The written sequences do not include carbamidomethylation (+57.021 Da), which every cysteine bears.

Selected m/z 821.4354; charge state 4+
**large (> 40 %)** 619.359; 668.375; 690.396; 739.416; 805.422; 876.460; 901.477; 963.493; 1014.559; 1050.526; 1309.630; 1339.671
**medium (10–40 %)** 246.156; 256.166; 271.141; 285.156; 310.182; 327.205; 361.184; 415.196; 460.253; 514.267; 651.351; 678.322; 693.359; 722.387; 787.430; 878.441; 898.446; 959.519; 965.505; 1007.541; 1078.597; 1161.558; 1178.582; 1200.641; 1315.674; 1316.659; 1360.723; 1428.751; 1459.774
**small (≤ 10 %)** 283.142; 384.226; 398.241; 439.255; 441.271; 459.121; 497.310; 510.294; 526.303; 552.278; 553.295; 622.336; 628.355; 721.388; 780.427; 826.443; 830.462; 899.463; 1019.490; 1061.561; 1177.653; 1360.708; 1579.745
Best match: AALAAGNVAPELVNSVIIGNVMQSSADAPYIAR
Confidence: secure
Modifications: none
Intensity explained: 62%
Precursor neutral mass: 3281.712 Da
What each peak is: y2+ +AR at 246.156 | y5+ +PYI at 619.359 | y5++ at 310.182 | y6+ +A at 690.396 | y7+ +D at 805.422 | y8+ +A at 876.460 | y9+ +S at 963.493 | y10+ +S at 1050.526 | y11+ +Q at 1178.582 | y12+ +M at 1309.630 | y15+ +GNV at 1579.745 | b3+ +AAL at 256.166 | b4+ +A at 327.205 | b5+ +A at 398.241 | b8+ +GNV at 668.375 | b9+ +A at 739.416 | b11+ +PE at 965.505 | b12+ +L at 1078.597 | b13+ +V at 1177.653 | y11-NH3+ at 1161.558 | b7-NH3+ at 552.278 | b8-NH3+ at 651.351 | b9-NH3+ at 722.387 | b12-NH3+ at 1061.561 | b15-H2O+ at 1360.723 | internal-GNV at 271.141 | internal-NVA at 285.156 | internal-IGNV at 384.226 | internal-PELV at 439.255

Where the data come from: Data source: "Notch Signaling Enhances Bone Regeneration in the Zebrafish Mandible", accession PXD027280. This one is from Danio rerio. The peptides result from digestion with trypsin. Run on Q Exactive HF. Multiply charged fragments may be listed at their singly charged m/z, since the data were charge-deconvoluted.